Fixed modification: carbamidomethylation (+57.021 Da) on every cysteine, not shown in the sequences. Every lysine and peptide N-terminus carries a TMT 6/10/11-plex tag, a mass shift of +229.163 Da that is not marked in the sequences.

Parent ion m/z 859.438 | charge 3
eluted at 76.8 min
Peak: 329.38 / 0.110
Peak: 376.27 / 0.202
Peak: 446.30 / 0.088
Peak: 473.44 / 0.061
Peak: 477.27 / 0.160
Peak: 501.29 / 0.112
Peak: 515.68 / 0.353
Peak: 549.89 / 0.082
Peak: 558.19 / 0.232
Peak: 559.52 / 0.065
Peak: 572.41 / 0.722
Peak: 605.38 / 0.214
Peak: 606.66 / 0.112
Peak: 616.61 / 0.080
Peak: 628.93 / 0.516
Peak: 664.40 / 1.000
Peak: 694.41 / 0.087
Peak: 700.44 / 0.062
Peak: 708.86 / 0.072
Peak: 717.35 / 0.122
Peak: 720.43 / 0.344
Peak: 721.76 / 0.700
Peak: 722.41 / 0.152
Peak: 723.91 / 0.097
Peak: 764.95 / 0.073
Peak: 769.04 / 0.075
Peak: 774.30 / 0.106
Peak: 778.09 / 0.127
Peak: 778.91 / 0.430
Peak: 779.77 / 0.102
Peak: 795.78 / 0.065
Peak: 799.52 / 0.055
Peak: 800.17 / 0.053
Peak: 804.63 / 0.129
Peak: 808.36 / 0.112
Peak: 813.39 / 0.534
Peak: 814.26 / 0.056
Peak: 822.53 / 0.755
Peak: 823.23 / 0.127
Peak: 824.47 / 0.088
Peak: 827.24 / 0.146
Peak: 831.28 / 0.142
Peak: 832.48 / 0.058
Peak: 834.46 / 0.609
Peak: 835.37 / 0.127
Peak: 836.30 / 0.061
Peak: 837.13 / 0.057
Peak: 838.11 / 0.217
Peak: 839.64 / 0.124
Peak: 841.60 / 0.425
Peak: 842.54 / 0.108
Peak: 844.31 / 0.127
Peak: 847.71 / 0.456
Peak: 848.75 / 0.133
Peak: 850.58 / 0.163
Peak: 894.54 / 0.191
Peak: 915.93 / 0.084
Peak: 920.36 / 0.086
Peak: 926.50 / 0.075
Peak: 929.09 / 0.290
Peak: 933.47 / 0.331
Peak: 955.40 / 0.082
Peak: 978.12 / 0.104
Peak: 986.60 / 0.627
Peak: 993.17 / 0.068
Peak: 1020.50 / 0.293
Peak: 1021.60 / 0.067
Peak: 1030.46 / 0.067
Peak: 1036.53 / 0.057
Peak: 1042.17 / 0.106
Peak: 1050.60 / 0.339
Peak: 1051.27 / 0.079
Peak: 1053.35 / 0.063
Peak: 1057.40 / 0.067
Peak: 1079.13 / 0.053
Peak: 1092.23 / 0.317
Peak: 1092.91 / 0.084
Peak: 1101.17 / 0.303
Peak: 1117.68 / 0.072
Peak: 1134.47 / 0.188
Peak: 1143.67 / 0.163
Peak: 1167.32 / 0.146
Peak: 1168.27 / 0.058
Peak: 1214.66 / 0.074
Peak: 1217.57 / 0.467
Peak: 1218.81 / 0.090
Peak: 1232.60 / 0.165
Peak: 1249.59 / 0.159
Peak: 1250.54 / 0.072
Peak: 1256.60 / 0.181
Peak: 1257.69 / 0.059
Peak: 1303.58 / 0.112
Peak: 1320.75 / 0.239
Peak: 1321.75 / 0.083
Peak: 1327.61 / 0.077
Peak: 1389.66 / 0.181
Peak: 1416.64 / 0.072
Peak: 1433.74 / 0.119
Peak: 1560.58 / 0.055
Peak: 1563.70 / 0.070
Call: TDGHFENILADNSVNDQTK
Certainty: 99%
PTMs: only the fixed ones
Calculated monoisotopic mass: 2575.2920 Da
Source protein: Serpin B5 (SERPINB5, P36952)
Taxon: Homo sapiens
Neutral mass: 2575.292 Da
Annotated peaks: y1 at 376.27 | b2 at 446.30 | y2 at 477.27 | b7 2+ at 515.68 | b8 2+ at 572.41 | y3 at 605.38 | b9 2+ at 628.93 | b10 2+ at 664.40 | y11 2+ at 717.35 | y4 at 720.43 | b11 2+ at 721.76 | y12-H2O 2+ at 764.95 | y12 2+ at 774.30 | b12 2+ at 778.91 | b13-H2O 2+ at 813.39 | b13 2+ at 822.53 | y13 2+ at 831.28 | y5 at 834.46 | y5 isotope at 835.37 | b15 2+ at 929.09 | y6 at 933.47 | b16 2+ at 986.60 | y7 at 1020.50 | y7 isotope at 1021.60 | b7 at 1030.46 | b17 2+ at 1050.60 | b18-H2O 2+ at 1092.23 | b18 2+ at 1101.17 | y8 at 1134.47 | b8 at 1143.67 | y9-NH3 at 1232.60 | y9 at 1249.59 | y9 isotope at 1250.54 | b9 at 1256.60 | b9 isotope at 1257.69 | y10 at 1320.75 | y10 isotope at 1321.75 | b10 at 1327.61 | y11 at 1433.74

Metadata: Sample species: Homo sapiens. Experimental condition: fraction: 18. The protein sample was treated with trypsin for digestion. MS2 spectra: CID, acquired on Orbitrap Fusion Lumos. The fragment scans are low resolution (about ±0.5 m/z).